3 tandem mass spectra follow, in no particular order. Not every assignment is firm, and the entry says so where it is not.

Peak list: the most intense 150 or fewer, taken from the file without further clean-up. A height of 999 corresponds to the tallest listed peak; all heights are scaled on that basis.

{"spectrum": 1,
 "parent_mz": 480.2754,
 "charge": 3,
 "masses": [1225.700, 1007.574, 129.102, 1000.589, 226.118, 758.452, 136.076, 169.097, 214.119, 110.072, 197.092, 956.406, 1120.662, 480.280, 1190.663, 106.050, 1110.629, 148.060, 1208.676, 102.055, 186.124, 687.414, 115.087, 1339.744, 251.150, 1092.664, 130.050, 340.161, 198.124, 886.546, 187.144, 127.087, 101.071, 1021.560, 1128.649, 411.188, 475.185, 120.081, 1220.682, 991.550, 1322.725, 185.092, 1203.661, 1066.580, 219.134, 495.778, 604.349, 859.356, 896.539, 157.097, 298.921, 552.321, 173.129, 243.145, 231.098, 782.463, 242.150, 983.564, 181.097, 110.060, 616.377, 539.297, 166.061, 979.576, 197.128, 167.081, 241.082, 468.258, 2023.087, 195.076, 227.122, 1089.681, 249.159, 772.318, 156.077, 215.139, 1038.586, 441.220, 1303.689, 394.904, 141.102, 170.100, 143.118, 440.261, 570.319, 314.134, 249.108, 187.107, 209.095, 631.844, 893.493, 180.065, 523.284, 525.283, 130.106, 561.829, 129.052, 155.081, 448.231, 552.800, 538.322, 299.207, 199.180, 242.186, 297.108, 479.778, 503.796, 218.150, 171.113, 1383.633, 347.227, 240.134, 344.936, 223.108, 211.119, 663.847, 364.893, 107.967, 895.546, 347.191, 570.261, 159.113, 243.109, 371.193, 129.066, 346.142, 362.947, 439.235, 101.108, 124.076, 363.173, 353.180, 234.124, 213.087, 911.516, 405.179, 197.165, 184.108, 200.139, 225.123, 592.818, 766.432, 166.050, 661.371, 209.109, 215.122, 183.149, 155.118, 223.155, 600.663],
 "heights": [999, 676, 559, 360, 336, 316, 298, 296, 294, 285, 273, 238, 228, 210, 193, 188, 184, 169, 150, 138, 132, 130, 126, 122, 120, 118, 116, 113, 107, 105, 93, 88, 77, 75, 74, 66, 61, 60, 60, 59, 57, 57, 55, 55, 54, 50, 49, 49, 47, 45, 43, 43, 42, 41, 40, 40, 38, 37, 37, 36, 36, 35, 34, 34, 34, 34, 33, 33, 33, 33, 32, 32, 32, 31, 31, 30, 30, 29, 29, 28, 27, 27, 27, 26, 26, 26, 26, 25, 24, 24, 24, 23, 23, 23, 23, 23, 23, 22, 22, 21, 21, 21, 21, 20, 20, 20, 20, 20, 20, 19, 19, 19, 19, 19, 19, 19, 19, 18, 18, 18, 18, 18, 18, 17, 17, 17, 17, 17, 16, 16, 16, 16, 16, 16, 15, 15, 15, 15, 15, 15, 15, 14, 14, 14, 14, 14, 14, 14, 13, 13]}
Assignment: VNPQNKAARLQIS (0.99)
Fragment ions: 106.05 [y1], 219.13 [y2], 347.19 [y3], 616.38 [y5], 687.41 [y6], 758.45 [y7], 886.55 [y8], 1000.59 [y9], 1128.65 [y10], 1225.70 [y11], 1339.74 [y12], 214.12 [b2], 1220.68 [b11], 983.56 [y9-NH3], 1110.63 [y10-H2O], 1208.68 [y11-NH3], 604.35 [y11-H2O++], 1322.73 [y12-NH3], 661.37 [y12-H2O++], 197.09 [b2-NH3], 1203.66 [b11-NH3], 186.12 [a2], 340.16 [internal-NPQ], 468.26 [internal-PQNK], 539.30 [internal-PQNKA], 101.07 [Imm-Q], 101.11 [Imm-K], 215.12 [b2 iso1]

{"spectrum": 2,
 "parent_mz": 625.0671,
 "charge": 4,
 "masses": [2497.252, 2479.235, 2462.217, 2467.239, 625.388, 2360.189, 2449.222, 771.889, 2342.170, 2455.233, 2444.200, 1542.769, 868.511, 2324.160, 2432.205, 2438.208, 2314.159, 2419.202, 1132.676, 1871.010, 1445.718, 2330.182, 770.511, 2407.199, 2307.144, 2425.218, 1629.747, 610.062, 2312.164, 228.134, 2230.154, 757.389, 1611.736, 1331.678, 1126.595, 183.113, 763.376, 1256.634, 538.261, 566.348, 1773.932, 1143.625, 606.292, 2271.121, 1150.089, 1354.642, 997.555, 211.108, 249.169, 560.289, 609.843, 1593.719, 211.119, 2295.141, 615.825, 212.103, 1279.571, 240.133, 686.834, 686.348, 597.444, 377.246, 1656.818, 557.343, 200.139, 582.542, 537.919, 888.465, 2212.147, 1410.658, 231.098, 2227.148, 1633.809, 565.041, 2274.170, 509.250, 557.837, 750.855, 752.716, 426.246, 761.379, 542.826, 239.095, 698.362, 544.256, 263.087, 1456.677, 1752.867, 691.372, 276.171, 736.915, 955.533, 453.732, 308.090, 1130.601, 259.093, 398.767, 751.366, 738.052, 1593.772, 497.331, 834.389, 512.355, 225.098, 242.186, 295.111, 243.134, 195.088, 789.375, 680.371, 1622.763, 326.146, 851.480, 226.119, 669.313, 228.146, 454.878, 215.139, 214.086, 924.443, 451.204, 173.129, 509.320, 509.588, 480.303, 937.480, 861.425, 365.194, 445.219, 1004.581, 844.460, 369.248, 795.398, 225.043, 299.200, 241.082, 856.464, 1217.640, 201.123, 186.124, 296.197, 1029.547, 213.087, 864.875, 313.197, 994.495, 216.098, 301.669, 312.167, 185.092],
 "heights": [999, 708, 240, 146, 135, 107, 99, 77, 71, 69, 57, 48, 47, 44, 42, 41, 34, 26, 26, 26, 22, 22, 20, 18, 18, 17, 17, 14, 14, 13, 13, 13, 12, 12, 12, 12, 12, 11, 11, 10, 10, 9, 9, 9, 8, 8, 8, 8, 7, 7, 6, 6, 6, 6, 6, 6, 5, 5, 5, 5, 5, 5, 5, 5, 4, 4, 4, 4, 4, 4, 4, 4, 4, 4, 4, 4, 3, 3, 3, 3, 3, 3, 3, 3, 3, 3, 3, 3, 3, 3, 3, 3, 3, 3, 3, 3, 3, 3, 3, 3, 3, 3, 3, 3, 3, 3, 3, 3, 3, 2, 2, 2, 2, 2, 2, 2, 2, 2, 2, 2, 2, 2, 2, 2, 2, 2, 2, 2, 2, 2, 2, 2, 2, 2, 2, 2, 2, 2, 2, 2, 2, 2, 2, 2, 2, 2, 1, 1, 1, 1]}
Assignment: ARIRQKDEEDKARFRGIFSH, carrying a calcium ion in place of two protons (+37.947 Da) at an undetermined site (0.40)
Fragment ions: 560.29 [y5], 609.84 [y10++], 750.86 [y12++], 1629.75 [y13], 228.15 [b2], 497.33 [b4], 249.17 [b4++], 313.20 [b5++], 377.25 [b6++], 868.51 [b7], 997.56 [b8], 1126.60 [b9], 1279.57 [b10], 2342.17 [b19], 225.10 [y2-H2O], 1354.64 [y11-NH3], 1611.74 [y13-H2O], 211.12 [b2-NH3], 480.30 [b4-NH3], 851.48 [b7-NH3], 426.25 [b7-NH3++], 2324.16 [b19-H2O], 2497.25 [precursor]

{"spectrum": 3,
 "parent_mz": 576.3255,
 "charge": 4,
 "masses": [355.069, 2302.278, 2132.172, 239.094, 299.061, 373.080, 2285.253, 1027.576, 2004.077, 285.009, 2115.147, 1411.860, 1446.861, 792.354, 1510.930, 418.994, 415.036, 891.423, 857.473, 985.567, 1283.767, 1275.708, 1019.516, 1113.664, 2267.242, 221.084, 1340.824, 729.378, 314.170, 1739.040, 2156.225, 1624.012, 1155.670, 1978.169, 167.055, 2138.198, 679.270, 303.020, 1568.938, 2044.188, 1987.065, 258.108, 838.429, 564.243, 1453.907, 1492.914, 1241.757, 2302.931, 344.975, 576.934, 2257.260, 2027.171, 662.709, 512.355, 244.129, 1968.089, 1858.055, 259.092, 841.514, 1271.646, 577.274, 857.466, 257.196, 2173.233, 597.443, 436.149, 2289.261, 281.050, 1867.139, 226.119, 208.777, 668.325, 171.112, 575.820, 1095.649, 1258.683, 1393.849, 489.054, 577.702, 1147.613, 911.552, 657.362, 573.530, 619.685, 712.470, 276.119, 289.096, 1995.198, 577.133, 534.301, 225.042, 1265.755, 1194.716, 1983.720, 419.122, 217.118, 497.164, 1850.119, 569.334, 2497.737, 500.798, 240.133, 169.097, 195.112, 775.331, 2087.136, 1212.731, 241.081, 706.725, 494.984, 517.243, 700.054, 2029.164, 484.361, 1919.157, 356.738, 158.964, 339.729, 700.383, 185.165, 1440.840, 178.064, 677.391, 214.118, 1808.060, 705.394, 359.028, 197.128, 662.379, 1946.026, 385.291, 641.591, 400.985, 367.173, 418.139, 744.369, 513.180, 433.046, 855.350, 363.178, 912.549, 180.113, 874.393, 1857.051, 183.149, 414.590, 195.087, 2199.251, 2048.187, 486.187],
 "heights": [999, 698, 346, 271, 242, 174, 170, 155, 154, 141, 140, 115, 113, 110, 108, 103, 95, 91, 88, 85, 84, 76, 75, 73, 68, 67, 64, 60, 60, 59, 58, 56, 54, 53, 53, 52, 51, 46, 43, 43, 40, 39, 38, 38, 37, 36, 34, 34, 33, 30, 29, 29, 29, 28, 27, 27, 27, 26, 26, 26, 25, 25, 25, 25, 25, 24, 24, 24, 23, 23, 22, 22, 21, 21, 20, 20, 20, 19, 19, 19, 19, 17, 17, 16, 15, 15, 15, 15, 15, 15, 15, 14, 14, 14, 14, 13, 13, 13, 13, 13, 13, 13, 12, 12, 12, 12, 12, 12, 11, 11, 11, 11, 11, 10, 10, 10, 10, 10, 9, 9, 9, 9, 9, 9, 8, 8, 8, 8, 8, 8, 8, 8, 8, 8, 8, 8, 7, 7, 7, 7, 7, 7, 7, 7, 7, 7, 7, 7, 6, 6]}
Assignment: GLKGK(me2)ISEADKKKVLDKC(cam)QE (0.45); GLK(me2)GKISEADKKKVLDKC(cam)QE (0.40)
The peaks do not settle the modification site.
Fragment ions under the best match: 276.12 [y2], 436.15 [y3], 564.24 [y4], 679.27 [y5], 792.35 [y6], 891.42 [y7], 1019.52 [y8], 1147.61 [y9], 1275.71 [y10], 2004.08 [y17], 2132.17 [y18], 171.11 [b2], 512.36 [b5], 712.47 [b7], 356.74 [b7++], 841.51 [b8], 1027.58 [b10], 1155.67 [b11], 1283.77 [b12], 1411.86 [b13], 1510.93 [b14], 1624.01 [b15], 1739.04 [b16], 1867.14 [b17], 2027.17 [b18], 258.11 [y2-H2O], 259.09 [y2-NH3], 418.14 [y3-H2O], 419.12 [y3-NH3], 775.33 [y6-NH3], 874.39 [y7-NH3], 1258.68 [y10-NH3], 1987.07 [y17-NH3], 2115.15 [y18-NH3], 569.33 [b11-H2O++], 1265.76 [b12-H2O], 1393.85 [b13-H2O], 1492.91 [b14-H2O], 1850.12 [b17-NH3], 2138.20 [b19-NH3], 484.36 [a5], 2302.28 [precursor], 385.29 [internal-KKK], 517.24 [internal-LDKC(cam)]

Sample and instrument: This one is from Homo sapiens. The study maps phosphorylation sites on recombinant human Sgk3 kinase purified from two expression hosts, insect Sf9 cells and human HEK 293T cells, to check stimulation loop, turn motif and hydrophobic motif phosphorylation. Each purified protein was digested with GluC and analysed by LC-MS/MS. Sample details: strain: HEK 293T cells (expression host); material: purified recombinant Sgk3 protein; extract: GluC digest. The enzyme used for digestion was Glu-C. Instrument for these spectra: Q Exactive. Where isotope peaks gave a fragment's charge, it was converted to its singly charged m/z.